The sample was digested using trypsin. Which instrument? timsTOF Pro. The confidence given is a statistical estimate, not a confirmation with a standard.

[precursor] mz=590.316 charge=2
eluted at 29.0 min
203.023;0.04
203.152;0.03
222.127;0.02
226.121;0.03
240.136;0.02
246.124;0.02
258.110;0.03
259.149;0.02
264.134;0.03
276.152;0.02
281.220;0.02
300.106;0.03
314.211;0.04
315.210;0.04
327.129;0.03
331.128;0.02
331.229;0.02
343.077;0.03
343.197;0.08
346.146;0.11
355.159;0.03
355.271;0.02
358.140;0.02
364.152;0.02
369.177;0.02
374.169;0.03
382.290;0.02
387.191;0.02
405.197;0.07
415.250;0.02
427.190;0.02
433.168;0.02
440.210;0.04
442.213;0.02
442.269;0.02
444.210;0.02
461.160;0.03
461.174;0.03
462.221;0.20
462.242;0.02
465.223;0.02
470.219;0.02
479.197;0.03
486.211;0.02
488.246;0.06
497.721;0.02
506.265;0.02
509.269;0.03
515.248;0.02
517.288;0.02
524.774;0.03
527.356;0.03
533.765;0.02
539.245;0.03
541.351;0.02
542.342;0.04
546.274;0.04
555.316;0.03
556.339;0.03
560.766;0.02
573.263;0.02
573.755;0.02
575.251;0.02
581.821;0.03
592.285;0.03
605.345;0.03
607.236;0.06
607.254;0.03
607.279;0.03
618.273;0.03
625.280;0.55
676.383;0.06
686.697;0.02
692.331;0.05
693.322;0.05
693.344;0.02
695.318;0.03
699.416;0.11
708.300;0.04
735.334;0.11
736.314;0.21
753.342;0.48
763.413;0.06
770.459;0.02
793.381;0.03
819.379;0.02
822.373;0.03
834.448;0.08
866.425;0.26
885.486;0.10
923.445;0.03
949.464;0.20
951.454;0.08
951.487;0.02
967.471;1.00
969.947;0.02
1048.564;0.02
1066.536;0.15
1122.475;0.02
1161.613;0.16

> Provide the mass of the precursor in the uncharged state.
1178.617 Da, the result of (m/z minus 1.00728) times 2.

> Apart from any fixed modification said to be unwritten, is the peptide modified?
Negative.

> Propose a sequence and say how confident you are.
  LVTLQYGEEK (confidence 0.99)

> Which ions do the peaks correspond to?
276.152	y2
314.211	b3
343.197	internal TLQ
387.191	y3-18
405.197	y3
444.210	y4-18
462.221	y4
524.774	y9-18(2+)
533.765	y9(2+)
607.279	y5-18
625.280	y5
735.334	y6-18
736.314	y6-17
753.342	y6
866.425	y7
949.464	y8-18
967.471	y8
1066.536	y9

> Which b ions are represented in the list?
b3.

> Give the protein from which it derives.
Large ribosomal subunit protein bL25 (rplY, B8GZU9), residues 62 to 71.